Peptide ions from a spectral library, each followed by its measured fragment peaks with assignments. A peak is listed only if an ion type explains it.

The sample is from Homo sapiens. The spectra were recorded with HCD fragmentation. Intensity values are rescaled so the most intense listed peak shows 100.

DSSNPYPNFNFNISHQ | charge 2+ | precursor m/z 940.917
136.076	8	immonium Y
175.072	10	a2
202.083	6	int SN
203.067	11	b2
212.103	6	int NP
225.099	6	int SH
233.130	40	int PY-CO
261.125	9	int PY
272.088	20	b3-H2O
284.136	10	y2
371.169	21	y3
386.131	22	b4-H2O
404.142	22	b4
483.189	7	b5-H2O
484.168	9	b5-NH3
484.251	7	y4
501.197	18	b5
609.294	41	y10++
647.233	9	b6-NH3
745.359	8	y6
859.406	20	y7
1200.554	9	y10-NH3
1217.579	100	y10
1477.685	9	y12
How sure: 0.99

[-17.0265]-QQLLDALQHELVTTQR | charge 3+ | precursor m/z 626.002
110.072	11	immonium H
175.119	14	y1
187.071	8	int DA
212.103	15	a2
229.118	8	int LD
240.098	83	b2
242.150	7	int QL
249.098	11	int HE-H2O
267.108	11	int HE
300.155	26	int LDA
325.187	38	a3
342.202	16	int LLD
353.182	100	b3
404.225	16	y3
466.265	11	b4
492.267	49	y8++
505.273	68	y4
547.291	27	y9-H2O++
581.293	10	b5
604.341	58	y5
612.838	19	y10++
648.357	47	y11++
696.865	8	y12-H2O++
697.360	15	y12-NH3++
705.870	96	y12++
717.425	53	y6
753.901	7	y13-NH3++
762.411	51	y13++
818.953	15	y14++
846.467	63	y7
983.526	78	y8
1094.557	8	y9-NH3
1111.585	22	y9
1159.573	11	b10
How sure: 0.99

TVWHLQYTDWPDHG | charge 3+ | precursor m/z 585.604
110.072	11	immonium H
136.076	15	immonium Y
159.092	26	immonium W
173.129	100	a2
201.124	23	b2
213.099	27	y2
242.150	4	int LQ
324.146	32	int WH
328.126	5	y3
350.148	5	int PDH
407.167	14	y4-H2O
425.179	50	y4
437.230	13	int WHL
611.258	38	y5
637.352	6	b5
726.288	19	y6
765.402	12	b6
769.334	5	y12-NH3++
777.845	8	y12++
778.340	9	y12++ M+1
827.331	8	y7
990.399	6	y8
1144.550	7	b9
1231.549	7	y10
1232.549	7	y10 M+1
How sure: 0.99